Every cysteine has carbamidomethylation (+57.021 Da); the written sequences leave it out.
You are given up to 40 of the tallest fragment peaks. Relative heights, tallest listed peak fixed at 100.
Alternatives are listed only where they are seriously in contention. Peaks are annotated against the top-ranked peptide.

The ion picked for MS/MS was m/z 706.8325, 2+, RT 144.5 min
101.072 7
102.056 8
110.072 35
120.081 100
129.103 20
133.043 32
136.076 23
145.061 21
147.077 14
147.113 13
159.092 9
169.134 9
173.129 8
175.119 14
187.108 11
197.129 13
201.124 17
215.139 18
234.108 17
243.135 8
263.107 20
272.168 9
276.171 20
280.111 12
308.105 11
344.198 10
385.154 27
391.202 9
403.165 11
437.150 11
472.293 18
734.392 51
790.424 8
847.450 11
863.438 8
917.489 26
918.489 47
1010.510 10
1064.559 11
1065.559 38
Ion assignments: 263.107 is y2+ +PM[+15.9949]; 391.202 is y3+ +K; 734.392 is y6+ +PVF; 863.438 is y7+ +E; 1010.510 is y8+ +F; 243.135 is b2+ +EL; 403.165 is b3+ +C; 385.154 is b3-H2O+; 102.056 is a1+; 215.139 is a2+; 344.198 is internal PVF; 437.150 is internal CFE; 472.293 is internal PVFK; 120.081 is imm. F; 133.043 is imm. C(cam)
Candidates:
- ELCFEPVFKPM[+15.9949] | secure
Chemical formula: C65H97N13O18S2; Calculated mass: 1411.6516 Da; Mass error: -0.8 ppm; Matched intensity: 44%; Backbone bonds with an ion: 6 of 10; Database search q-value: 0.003; Protein match: Microtubule-associated protein (MAP4, A0A8V1A3F3); Precursor neutral mass: 1411.650 Da; Cleavage: one end was not made by the enzyme

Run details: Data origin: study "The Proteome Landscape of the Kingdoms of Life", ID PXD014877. The sample: organism: Gallus gallus; fraction: high-pH fraction 7. For digestion, trypsin was used. Instrument and fragmentation method: Q Exactive, HCD.